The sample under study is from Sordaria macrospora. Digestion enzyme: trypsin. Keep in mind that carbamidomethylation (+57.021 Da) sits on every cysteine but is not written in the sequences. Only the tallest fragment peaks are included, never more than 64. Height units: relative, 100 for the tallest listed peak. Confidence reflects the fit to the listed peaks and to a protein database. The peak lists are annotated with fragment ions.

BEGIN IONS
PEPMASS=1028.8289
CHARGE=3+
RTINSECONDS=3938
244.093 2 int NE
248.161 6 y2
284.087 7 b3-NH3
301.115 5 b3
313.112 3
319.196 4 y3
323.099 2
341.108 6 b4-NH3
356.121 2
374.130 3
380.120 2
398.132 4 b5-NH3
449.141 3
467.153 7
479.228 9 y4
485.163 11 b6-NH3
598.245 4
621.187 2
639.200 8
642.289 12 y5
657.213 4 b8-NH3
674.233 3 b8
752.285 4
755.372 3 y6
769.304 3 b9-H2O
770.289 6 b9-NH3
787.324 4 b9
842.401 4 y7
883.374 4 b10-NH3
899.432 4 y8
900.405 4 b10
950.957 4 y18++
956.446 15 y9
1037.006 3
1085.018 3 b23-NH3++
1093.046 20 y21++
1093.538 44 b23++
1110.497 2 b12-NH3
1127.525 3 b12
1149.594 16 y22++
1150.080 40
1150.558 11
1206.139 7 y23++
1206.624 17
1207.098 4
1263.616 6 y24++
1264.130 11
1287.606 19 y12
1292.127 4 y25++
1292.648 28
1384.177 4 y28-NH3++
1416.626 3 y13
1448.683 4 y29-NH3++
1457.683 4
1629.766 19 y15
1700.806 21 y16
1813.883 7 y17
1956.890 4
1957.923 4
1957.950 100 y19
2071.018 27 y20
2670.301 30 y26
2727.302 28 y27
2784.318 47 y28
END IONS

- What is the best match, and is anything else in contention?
  GNEGGSGDIINIGSIAGREPYAGGSIYCATK 0.98

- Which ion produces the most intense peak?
  The annotation at m/z 1957.950 is y19, which stands for the last 19 residues (GSIAGREPYAGGSIYCATK), charge 1+.